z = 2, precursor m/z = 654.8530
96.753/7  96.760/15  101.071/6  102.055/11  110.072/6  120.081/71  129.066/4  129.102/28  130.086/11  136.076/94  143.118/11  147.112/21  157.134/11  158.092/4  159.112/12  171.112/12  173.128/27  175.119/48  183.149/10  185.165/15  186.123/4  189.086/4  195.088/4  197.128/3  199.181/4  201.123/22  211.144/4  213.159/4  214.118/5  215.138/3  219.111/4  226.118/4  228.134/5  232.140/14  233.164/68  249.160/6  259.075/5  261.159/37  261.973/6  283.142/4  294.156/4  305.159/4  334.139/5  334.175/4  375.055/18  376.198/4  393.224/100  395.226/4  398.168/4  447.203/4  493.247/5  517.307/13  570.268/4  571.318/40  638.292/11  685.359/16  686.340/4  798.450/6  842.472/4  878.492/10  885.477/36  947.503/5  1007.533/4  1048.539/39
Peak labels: {"102.055": "immonium E", "120.081": "immonium F", "136.076": "immonium Y", "158.092": "y1-NH3", "173.128": "internal SL-CO", "175.119": "y1", "183.149": "internal PI-CO", "201.123": "internal SL", "211.144": "internal PI", "228.134": "internal LN", "232.140": "y2", "233.164": "a2", "261.159": "b2", "334.175": "y6-H2O 2+", "398.168": "internal FYS", "493.247": "b4-H2O", "571.318": "y5", "685.359": "y6", "798.450": "y7", "885.477": "y8", "1048.539": "y9"}
Likeliest peptide: IFYSLNPIEGR
Reliability: 99%
Also possible: -
Elemental formula: C61H93N15O17
Calculated monoisotopic mass: 1307.6874 Da
Precursor mass error: +3.1 ppm
Matched intensity: 58%
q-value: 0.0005
Protein match: EH domain-containing protein (TRIADDRAFT_25492, B3RY77)
Neutral mass: 1307.691 Da
Order taken from the database: I1-F2, P7-E9

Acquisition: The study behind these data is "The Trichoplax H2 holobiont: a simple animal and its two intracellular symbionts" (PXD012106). In terms of species, the sample is from Trichoplax sp. H2. Experimental condition: material: whole animals. Protease for the digest: trypsin. The instrument was Q Exactive, and the fragmentation method was HCD.